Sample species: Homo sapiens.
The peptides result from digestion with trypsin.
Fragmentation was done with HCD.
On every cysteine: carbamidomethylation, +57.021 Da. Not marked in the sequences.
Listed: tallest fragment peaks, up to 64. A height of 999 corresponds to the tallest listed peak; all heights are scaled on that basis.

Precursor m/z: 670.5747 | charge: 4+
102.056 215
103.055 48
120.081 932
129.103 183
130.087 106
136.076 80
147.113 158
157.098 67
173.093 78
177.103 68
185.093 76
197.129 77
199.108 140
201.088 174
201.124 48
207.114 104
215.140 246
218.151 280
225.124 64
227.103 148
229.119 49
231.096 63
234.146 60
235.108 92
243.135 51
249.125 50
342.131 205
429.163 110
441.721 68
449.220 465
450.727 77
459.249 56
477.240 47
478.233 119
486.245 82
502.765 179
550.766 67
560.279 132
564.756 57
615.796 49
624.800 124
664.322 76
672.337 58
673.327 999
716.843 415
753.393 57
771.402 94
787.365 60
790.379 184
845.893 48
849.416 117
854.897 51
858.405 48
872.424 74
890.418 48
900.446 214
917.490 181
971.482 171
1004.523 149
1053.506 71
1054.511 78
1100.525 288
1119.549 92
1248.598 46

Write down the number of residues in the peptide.
Number of residues: 24.

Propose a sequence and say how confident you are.
LDDRVATEAEFSPEDSPSVRMEAK [high, 99%]

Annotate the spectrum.
y12²⁺: 673.327
imm. F: 120.081
y12³⁺: 449.220
y13²⁺: 716.843
b10: 1100.525
y2: 218.151
imm. E: 102.056
b8: 900.446
internal PED: 342.131
y14²⁺: 790.379
y1-H2O: 129.103
y8: 917.490
y9²⁺: 502.765
internal EA: 201.088
b9: 971.482
y1: 147.113
y9: 1004.523
internal PE: 227.103
internal PE-CO: 199.108
y10²⁺: 560.279
y11²⁺: 624.800
y4: 478.233
internal SPED: 429.163
y1-NH3: 130.087
internal FS-CO: 207.114
b7: 771.402
y10: 1119.549
internal FS: 235.108
b9²⁺: 486.245
internal AT: 173.093
b8²⁺: 450.727
internal SP: 185.093
y12-H2O²⁺: 664.322
b8-H2O²⁺: 441.721
internal SP-CO: 157.098
b10²⁺: 550.766
b7-H2O: 753.393
y8²⁺: 459.249
y15²⁺: 854.897
b2: 229.119
a2: 201.124
y16²⁺: 890.418
y15-H2O²⁺: 845.893
b9-H2O²⁺: 477.240
y11: 1248.598

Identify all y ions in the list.
y1, y2, y4, y8, y9, y10, y11, y12, y13, y14, y15 and y16.

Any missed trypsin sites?
2; cleavage was missed after R4 and R20.

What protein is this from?
Phosphoinositide 3-kinase adapter protein 1 (PIK3AP1, Q6ZUJ8), residues 202 to 225.

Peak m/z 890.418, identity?
Assignment for m/z 890.418: y16²⁺, i.e. the last 16 residues (AEFSPEDSPSVRMEAK), charge 2+.